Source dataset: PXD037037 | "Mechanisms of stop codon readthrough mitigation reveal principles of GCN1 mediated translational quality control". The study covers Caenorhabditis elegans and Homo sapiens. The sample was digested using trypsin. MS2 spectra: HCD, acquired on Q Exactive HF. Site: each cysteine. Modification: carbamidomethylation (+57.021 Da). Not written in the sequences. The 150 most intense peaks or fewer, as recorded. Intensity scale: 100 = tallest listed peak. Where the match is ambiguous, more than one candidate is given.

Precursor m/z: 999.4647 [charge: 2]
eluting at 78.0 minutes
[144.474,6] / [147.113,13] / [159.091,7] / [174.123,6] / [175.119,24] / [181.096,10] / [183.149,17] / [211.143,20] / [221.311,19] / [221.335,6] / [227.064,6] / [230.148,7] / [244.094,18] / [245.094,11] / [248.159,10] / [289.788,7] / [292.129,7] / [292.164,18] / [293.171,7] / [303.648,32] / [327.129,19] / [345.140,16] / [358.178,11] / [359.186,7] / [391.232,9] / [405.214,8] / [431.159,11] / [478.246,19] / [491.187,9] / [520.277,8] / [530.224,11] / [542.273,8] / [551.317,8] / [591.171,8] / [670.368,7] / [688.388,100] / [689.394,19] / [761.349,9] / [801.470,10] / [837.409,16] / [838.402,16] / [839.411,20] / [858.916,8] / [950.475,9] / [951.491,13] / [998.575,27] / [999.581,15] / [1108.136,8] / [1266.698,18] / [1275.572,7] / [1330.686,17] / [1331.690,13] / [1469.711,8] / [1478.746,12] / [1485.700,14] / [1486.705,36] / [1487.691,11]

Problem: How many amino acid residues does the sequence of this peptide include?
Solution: Length: 17 residues.

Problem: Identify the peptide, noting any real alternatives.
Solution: QDTYCPM(+15.99)ADVIPLTETK (prob. 98%)

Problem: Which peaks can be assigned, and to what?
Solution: 147.113 y1 +K, 248.159 y2 +T, 478.246 y4 +TE, 688.388 y6 +PL, 801.470 y7 +I, 1330.686 y12, 244.094 b2 +QD, 345.140 b3 +T, 230.148 y2-H2O, 359.186 y3-H2O, 670.368 y6-H2O, 1266.698 y12-CH4SO, 227.064 b2-NH3, 327.129 b3-H2O, 491.187 b4-NH3, 431.159 int(PM(+15.99)AD), 530.224 int(PM(+15.99)ADV), 689.394 y6 isotope, 1331.690 y12 isotope

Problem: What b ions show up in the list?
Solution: b2 and b3.